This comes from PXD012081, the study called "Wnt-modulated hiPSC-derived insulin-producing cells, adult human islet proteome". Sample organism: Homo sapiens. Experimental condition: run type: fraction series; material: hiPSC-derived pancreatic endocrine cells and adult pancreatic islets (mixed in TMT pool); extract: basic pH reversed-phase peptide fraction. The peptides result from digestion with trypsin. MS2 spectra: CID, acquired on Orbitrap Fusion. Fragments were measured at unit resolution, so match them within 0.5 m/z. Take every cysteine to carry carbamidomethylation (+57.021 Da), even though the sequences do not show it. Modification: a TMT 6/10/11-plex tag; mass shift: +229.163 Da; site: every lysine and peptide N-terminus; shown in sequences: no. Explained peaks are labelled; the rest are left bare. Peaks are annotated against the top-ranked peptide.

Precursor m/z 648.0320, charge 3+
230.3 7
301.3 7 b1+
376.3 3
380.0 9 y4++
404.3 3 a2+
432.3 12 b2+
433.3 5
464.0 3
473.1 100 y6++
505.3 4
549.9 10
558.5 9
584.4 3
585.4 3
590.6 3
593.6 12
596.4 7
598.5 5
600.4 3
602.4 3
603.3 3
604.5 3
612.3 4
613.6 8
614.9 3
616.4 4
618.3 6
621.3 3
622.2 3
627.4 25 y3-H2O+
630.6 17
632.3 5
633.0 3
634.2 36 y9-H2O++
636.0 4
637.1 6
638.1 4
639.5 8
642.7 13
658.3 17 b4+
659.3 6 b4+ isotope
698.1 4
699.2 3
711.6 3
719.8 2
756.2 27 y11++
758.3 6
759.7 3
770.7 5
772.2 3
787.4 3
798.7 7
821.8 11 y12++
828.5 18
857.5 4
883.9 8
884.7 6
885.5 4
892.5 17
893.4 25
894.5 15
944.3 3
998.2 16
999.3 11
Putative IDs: {"AMPEPQDGELKIR": 0.90}
Elemental formula: C79[13C]8H146N20[15N]2O25S
Precursor error: -0.9 ppm
Bonds covered: 5 of 12
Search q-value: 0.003
Source protein: Synaptic vesicle membrane protein VAT-1 homolog-like (VAT1L, Q9HCJ6)